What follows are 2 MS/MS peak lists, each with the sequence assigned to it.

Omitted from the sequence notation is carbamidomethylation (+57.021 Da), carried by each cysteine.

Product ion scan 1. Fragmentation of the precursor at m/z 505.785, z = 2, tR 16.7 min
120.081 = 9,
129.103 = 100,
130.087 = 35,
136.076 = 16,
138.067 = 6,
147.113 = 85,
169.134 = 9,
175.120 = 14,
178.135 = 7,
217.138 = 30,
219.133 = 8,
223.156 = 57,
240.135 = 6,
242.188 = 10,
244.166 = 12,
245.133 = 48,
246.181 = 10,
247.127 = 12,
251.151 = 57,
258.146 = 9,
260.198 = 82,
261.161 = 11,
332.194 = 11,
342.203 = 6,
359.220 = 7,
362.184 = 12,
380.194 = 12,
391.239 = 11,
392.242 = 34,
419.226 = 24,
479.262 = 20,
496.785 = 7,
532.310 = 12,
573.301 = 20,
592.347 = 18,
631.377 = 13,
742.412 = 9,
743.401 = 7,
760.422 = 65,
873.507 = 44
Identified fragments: y1-H2O (129.103), y1 (147.113), y7 (760.422), b2 (251.151), a2 (223.156), y8 (873.507), y1-NH3 (130.087), y4 (419.226), b4 (479.262), b5 (592.347), y6 (631.377), y5 (532.310), b3-H2O (362.184), b3 (380.194), y3 (332.194), y2-NH3 (258.146), y7-H2O (742.412), precursor-H2O²⁺ (496.785), y7-NH3 (743.401), internal LEV (342.203), b4²⁺ (240.135)
Putative peptide: HLEVISGQK (very high, 99%)

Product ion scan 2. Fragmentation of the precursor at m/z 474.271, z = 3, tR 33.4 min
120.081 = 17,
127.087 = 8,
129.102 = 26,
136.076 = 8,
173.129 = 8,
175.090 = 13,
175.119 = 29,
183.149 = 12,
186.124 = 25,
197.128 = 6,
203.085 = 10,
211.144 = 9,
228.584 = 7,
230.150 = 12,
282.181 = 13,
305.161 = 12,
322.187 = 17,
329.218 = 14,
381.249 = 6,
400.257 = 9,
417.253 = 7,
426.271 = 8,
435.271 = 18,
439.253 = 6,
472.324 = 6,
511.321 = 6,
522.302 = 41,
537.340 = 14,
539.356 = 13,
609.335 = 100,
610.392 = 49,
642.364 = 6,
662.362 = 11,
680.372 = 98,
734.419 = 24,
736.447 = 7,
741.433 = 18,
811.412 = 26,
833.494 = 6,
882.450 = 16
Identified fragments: y5 (609.335), y6 (680.372), b6 (610.392), y4 (522.302), y1 (175.119), y7 (811.412), b7 (741.433), y3 (435.271), Imm-F (120.081), y2 (322.187), y8 (882.450), b3 (329.218), internal AM-CO (175.090), b5 (539.356), internal PLA (282.181), y2-NH3 (305.161), b2 (230.150), internal PL-CO (183.149), y6-H2O (662.362), internal AM (203.085), internal PL (211.144), b4 (426.271), internal VP (197.128), internal VPLA (381.249)
Putative peptide: TKVPLAMASSLFR (very high, 99%)

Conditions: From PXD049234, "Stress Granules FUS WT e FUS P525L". The sample was obtained from Homo sapiens. Sample conditions: material: stress granule immunoprecipitate; genotype: FUS wild type; treatment: anti-GFP pull-down (GFP-G3BP1); stress: sodium arsenite 0.5 mM. Peptides were produced with trypsin as the protease. Setup: Orbitrap Exploris 480, HCD.